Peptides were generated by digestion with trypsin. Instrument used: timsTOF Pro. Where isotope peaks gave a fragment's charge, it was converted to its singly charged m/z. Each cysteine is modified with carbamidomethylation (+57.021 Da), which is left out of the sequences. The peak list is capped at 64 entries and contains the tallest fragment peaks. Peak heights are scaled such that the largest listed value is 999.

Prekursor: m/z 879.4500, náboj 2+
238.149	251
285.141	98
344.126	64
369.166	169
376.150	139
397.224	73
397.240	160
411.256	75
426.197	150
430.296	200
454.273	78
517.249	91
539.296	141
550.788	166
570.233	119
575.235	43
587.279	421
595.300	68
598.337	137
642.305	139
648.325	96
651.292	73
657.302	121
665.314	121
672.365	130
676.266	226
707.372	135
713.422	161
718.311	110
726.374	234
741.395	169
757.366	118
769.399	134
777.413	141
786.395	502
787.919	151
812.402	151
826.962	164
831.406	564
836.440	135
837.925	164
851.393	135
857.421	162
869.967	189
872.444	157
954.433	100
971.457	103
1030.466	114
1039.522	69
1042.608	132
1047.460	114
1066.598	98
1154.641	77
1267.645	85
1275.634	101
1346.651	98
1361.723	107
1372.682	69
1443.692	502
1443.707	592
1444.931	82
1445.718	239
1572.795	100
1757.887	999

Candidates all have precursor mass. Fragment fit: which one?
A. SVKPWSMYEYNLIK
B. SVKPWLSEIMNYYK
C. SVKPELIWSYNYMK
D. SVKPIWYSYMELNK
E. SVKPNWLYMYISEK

Option B. Matched b and y ions per candidate: 4 for A, 7 for B, 4 for C, 3 for D and 3 for E.

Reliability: 0.99
What each peak is: 587.279: y4; 718.311: y5; 831.406: y6; 1346.651: y10; 1443.692: y11; 786.395: y12++; 598.337: b5; 1030.466: y8-NH3; 665.314: y10-NH3++; 1267.645: b11-H2O; 1757.887: parent; 397.224: internal PWL